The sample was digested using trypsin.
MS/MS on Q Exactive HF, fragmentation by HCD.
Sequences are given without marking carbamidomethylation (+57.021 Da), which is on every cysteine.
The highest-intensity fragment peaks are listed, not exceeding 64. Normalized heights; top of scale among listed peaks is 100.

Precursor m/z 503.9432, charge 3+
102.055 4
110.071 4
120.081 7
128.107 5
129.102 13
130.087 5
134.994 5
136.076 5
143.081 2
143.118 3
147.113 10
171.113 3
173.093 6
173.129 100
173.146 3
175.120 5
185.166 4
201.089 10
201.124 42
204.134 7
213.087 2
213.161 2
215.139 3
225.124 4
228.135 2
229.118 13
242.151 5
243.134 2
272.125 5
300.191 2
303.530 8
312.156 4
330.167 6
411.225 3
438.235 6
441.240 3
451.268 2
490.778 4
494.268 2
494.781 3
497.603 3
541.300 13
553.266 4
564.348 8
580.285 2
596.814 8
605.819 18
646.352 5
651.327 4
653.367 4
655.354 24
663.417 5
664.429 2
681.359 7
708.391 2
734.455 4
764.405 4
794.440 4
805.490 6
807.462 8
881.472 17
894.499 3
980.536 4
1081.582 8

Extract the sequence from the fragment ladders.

The precursor's neutral mass is 1508.808 Da, given m/z 503.9432 and charge 3+.

Starting from water plus a proton (19.018), the y series reads from the C-terminus:
y1 147.113: +128.095 = K
y2 204.134: +57.021 = G
y4 438.235: +234.101 = tentatively A + Y, or F + S, or H + P, order unknown
y5 553.266: +115.031 = D
y6 681.359: +128.093 = K
y7 794.440: +113.081 = L/I
y8 881.472: +87.032 = S
y9 980.536: +99.064 = V
y10 1081.582: +101.046 = T
Subtract the last y ion from the whole peptide (MH+): 428.23 = residues not identified by this step

b-ion ladder, read starting at the N-terminus, from a single proton (1.007):
b2 201.124: +200.117 = tentatively L/I + S, or T + V, order unknown
b3 300.191: +99.067 = V

Given the precursor mass, the b ion at 300.191 and the y ion at 1081.582 break bonds that are 129.05 apart: E

Together the steps give <gap 200.117>VETVSLKD<gap 234.101>GK, with each open stretch written as its mass. L is written for L/I.

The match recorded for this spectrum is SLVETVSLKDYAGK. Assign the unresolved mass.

- SL: calculated 200.116, observed 200.117
- YA: calculated 234.100, observed 234.101
Its calculated mass is 1508.809 Da, and the precursor gives 1508.808.

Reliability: almost certain
Marked peaks: 102.055 [Imm-E], 129.102 [y1-18], 130.087 [y1-17], 136.076 [Imm-Y], 147.113 [y1], 173.129 [a2], 185.166 [internal LV-28], 201.124 [b2], 204.134 [y2], 213.161 [internal LV], 229.118 [internal VE], 300.191 [b3], 312.156 [internal VET-18], 330.167 [internal VET], 411.225 [b4-18], 438.235 [y4], 441.240 [y8^2], 490.778 [y9^2], 541.300 [y10^2], 553.266 [y5], 596.814 [y11-18^2], 605.819 [y11^2], 646.352 [y12-18^2], 655.354 [y12^2], 681.359 [y6], 794.440 [y7], 881.472 [y8], 980.536 [y9], 1081.582 [y10]
Looks chimeric with: AEAAVLLYR (2+), giving 175.120 [y1], 201.089 [b2], 272.125 [b3], 451.268 [y3], 564.348 [y4], 663.417 [y5], 734.455 [y6], 805.490 [y7]